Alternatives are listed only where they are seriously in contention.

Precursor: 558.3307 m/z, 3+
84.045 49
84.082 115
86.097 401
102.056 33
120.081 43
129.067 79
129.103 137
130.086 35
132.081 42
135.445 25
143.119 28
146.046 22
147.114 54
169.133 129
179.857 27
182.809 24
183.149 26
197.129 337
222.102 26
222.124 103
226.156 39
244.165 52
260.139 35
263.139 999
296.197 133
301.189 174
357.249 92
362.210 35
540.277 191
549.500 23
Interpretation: KPEGPPPPKYKPLPK
Estimated probability: 0.90
Molecular formula: C81H129N19O19; Calculated mass: 1671.9712 Da; Mass error: -0.6 ppm; From protein: Uncharacterized protein (SMACR_06846, A0A8S8ZM26); Protein positions: 62-76; Order not fixed by the main ion series: K1-P2, E3-P12
Labelled peaks: 147.114 [y1 +K] | 244.165 [y2 +P] | 357.249 [y3 +L] | 226.156 [b2 +KP] | 129.103 [y1-H2O] | 130.086 [y1-NH3] | 84.045 [immonium E-H2O] | 84.082 [immonium K-NH3] | 86.097 [immonium L/I] | 102.056 [immonium E]

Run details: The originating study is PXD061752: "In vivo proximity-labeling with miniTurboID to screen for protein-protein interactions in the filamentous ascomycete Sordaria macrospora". The sample analysed here came from Sordaria macrospora. The sample: material: mycelium, biotin affinity-enriched proteins; medium: Biomalt maize medium. Protease for the digest: trypsin. Measurements were performed with Q Exactive HF as the instrument. These are deconvoluted peaks, so an ion of higher charge, the precursor included, can appear at its 1+ m/z.